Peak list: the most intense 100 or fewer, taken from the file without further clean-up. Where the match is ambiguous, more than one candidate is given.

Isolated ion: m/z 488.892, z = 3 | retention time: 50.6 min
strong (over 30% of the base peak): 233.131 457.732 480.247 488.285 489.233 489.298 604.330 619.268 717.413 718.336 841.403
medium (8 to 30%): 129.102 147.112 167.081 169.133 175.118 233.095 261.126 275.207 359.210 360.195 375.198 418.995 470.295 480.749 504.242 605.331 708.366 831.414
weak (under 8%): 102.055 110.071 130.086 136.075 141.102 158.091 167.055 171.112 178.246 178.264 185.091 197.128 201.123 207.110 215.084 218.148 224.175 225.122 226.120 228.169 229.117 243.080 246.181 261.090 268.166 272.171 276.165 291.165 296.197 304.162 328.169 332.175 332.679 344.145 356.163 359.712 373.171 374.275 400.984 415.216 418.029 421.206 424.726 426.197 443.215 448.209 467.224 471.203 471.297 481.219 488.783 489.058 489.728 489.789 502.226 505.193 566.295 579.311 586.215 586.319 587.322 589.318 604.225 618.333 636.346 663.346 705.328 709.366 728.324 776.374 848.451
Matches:
- EKDAENDPVYER | 0.90
PTMs: none; Monoisotopic mass: 1463.6529 Da; Matched intensity: 5%; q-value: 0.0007; Order taken from the database: E1-D3, A4-N6
Annotated peaks: a1 at 102.055 | imm(Y) at 136.075 | y1-NH3 at 158.091 | y1 at 175.118 | y2 at 304.162 | y5^2+ at 332.175 | b6^2+ at 344.145 | b3 at 373.171 | b4-H2O at 426.197 | y3 at 467.224 | y8-H2O^2+ at 502.226 | y4 at 566.295 | y5 at 663.346
Looks chimeric with: M(ox)IVDEAER (2+, m/z 489.73): b2 at 261.126 | b3 at 360.195 | y3 at 375.198 | y4 at 504.242 | y5 at 619.268 | y6 at 718.336 | y7 at 831.414

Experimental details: Sample details: organism: Saccharomyces cerevisiae. Peptides were produced with trypsin as the protease. How were the ions fragmented? By HCD.